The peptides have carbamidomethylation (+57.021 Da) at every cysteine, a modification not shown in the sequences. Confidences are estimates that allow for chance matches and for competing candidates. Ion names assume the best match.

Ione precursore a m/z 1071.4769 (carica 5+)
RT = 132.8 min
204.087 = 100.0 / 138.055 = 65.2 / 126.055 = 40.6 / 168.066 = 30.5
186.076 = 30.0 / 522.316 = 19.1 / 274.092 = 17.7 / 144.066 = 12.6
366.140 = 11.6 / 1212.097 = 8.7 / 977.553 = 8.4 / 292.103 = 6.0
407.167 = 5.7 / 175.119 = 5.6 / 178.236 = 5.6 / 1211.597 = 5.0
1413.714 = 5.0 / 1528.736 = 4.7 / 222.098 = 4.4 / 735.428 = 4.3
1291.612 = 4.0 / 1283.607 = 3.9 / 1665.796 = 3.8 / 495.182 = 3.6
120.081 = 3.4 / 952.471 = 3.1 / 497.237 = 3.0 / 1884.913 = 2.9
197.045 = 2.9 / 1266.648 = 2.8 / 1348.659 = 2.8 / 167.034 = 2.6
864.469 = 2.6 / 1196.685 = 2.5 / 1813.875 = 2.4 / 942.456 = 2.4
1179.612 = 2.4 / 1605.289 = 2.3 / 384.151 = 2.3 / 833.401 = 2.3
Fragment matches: nothing assigned
Peptide matches: none found
Measured neutral mass: 5352.348 Da

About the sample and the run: Sample: Homo sapiens. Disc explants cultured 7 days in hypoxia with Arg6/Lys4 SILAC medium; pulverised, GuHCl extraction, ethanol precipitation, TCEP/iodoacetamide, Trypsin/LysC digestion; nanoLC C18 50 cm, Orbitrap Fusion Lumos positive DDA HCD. Recorded for this sample: material: annulus fibrosus; clinical group: adolescent idiopathic scoliosis (young, non-degenerated); treatment: ex vivo explant culture with heavy arginine and lysine in hypoxia (1% oxygen); time: 7 days; medium: arginine- and lysine-free alpha-MEM with 10% dialysed FBS, Arg6 and Lys4. Proteins were digested with trypsin. Fragmentation by HCD; spectra measured on Orbitrap Fusion Lumos.